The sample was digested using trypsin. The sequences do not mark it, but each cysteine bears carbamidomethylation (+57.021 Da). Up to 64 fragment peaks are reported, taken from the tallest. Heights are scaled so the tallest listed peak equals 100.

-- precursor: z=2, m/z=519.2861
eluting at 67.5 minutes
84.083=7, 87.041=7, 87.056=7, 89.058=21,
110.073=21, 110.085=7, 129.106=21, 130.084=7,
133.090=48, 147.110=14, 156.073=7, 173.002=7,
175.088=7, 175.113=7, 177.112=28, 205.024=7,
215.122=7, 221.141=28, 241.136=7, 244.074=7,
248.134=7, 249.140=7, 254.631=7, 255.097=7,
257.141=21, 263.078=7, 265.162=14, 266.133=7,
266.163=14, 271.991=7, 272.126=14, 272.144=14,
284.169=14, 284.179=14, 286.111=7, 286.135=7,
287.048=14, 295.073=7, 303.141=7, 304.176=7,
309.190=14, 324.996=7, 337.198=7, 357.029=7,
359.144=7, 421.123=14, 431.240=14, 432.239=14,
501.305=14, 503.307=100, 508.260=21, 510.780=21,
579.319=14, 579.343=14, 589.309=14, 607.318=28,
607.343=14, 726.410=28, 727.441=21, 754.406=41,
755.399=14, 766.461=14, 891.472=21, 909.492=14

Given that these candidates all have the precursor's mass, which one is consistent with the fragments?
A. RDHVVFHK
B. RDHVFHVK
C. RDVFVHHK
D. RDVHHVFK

RDHVVFHK, candidate A. Series b and y, matched ions: 11 for A, 6 for B, 6 for C and 6 for D.

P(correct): 0.99
Fragment ions: {"147.11": "y1", "284.17": "y2", "431.24": "y3", "766.46": "y6", "272.14": "b2", "508.26": "b4", "254.63": "b4++", "607.34": "b5", "304.18": "b5++", "754.41": "b6", "891.47": "b7", "129.11": "y1-H2O", "130.08": "y1-NH3", "266.16": "y2-H2O", "257.14": "y4-NH3++", "432.24": "y7-H2O++", "589.31": "b5-H2O", "579.34": "a5", "726.41": "a6", "510.78": "precursor-NH3++", "84.08": "imm K-NH3", "110.07": "imm H", "755.40": "b6 M+1"}